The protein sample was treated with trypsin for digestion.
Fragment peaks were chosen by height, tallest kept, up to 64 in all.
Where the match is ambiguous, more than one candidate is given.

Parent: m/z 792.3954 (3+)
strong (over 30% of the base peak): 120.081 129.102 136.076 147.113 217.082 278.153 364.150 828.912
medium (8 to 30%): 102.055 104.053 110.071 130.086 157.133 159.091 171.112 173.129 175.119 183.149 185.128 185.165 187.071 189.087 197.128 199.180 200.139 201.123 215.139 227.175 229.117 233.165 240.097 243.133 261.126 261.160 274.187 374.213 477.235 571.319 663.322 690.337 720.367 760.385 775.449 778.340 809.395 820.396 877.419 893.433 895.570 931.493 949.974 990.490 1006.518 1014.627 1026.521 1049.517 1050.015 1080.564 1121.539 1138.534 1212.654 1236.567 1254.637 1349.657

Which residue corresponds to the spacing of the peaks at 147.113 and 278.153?
Gap 131.040: methionine (M), residue mass 131.040.

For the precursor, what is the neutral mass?
The calculation (m/z − 1.00728) × 3 returns 2374.164 Da.

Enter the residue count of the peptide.
The peptide has 20 residues.

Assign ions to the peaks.
102.055 (E immonium); 104.053 (M immonium); 110.071 (H immonium); 120.081 (F immonium); 129.102 (y1-H2O); 130.086 (y1-NH3); 147.113 (y1); 171.112 (GL internal); 189.087 (a2); 199.180 (LL-CO internal); 201.123 (ID-CO internal); 215.139 (LE-CO internal); 217.082 (b2); 227.175 (LL internal); 229.117 (ID internal); 233.165 (FL-CO internal); 243.133 (LE internal); 261.126 (y2-NH3); 261.160 (FL internal); 278.153 (y2); 364.150 (b3); 477.235 (b4); 663.322 (y5); 720.367 (y18(3+)); 760.385 (y13(2+)); 820.396 (y14-NH3(2+)); 828.912 (y14(2+)); 877.419 (y7); 893.433 (y15(2+)); 949.974 (y16(2+)); 1006.518 (y17(2+)); 1026.521 (b9); 1049.517 (b18(2+)); 1050.015 (b18(2+) isotope); 1121.539 (y9); 1236.567 (y10); 1254.637 (b11); 1349.657 (y11)

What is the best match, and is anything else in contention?
SEFLLEHGLIDMIVDRNDMK (99%)